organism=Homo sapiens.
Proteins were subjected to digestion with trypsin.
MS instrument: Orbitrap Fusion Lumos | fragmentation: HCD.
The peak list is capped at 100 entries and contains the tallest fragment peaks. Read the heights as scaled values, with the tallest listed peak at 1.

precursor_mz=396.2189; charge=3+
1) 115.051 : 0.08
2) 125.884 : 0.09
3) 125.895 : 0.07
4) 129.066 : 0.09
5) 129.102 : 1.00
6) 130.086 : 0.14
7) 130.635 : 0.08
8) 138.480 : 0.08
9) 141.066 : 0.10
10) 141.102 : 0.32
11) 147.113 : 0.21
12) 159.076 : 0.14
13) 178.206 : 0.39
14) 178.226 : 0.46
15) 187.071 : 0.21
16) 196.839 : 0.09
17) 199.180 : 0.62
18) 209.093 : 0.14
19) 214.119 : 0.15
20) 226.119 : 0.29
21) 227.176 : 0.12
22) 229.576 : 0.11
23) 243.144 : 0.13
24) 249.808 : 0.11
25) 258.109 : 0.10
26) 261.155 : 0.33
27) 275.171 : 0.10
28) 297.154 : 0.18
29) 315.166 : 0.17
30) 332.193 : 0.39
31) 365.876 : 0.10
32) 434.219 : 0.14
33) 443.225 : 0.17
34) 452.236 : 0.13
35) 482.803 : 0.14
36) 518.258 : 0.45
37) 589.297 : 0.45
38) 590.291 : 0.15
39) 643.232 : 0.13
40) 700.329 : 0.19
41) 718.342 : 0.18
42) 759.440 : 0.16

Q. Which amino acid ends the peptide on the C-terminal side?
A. K (lysine).

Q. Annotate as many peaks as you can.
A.
| m/z | ion |
|---|---|
| 129.10 | y1-H2O |
| 130.09 | y1-NH3 |
| 147.11 | y1 |
| 199.18 | a2 |
| 227.18 | b2 |
| 243.14 | y2-H2O |
| 258.11 | EAG internal |
| 261.16 | y2 |
| 315.17 | y3-NH3 |
| 332.19 | y3 |
| 443.23 | y4-H2O |
| 518.26 | y5 |
| 589.30 | y6 |
| 700.33 | y7-H2O |
| 718.34 | y7 |

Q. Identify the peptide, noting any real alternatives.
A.
1. LLK(gg)EAGEANK (very strong, 99%)